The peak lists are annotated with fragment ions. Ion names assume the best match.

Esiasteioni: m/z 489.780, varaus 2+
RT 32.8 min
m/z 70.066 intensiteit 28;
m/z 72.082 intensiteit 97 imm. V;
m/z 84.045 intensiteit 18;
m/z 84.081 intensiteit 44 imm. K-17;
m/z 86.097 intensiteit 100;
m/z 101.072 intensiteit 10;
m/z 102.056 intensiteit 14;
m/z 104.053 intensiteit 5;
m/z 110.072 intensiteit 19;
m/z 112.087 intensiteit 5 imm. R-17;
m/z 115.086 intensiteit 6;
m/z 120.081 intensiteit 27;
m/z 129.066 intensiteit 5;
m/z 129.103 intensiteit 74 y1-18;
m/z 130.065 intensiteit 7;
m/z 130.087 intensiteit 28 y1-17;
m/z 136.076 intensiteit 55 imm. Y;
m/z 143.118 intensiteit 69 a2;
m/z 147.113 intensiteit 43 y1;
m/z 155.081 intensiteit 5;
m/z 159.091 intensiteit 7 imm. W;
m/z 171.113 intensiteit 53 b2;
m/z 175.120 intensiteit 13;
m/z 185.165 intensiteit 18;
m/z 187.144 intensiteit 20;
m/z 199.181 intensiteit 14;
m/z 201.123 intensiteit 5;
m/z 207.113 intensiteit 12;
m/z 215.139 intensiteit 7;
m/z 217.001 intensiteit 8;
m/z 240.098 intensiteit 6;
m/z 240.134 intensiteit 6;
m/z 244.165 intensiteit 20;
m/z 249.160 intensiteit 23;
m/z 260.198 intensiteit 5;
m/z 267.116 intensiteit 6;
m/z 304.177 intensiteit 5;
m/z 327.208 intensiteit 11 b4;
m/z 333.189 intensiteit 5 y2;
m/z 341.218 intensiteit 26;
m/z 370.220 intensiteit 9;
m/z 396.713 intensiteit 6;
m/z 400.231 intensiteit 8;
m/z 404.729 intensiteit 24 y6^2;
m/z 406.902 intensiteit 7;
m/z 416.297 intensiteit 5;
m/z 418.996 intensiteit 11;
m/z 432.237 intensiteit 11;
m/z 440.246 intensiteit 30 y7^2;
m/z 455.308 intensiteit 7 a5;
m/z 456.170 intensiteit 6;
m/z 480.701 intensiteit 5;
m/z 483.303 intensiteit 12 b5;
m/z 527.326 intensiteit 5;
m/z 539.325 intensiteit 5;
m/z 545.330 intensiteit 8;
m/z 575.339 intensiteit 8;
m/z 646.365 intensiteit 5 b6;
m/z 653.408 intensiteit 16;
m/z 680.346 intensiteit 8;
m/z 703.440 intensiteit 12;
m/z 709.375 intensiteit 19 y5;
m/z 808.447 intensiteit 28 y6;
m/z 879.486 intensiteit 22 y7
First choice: VAVGRYWK
Reliability: firm
Formula: C47H71N13O10
Monoisotopic mass: 977.5447 Da
Bond coverage: 7 of 7
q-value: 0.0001
Source protein: ATP-dependent RNA helicase DHX29 (Dhx29, Q6PGC1)
Organism: Mus musculus
Observed mass: 977.545 Da
Residues whose order the peaks leave open: none

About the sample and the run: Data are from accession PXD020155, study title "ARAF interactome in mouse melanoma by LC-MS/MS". The specimen is from Mus musculus. Recorded for this sample: strain: NRAS-mutated mouse melanoma cells; material: cultured melanoma cells; medium: HAM F-12 with 10% fetal bovine serum; extract: anti-ARAF immunoprecipitation, on-bead tryptic digest. For digestion, trypsin was used. MS/MS on Q Exactive HF-X, fragmentation by HCD.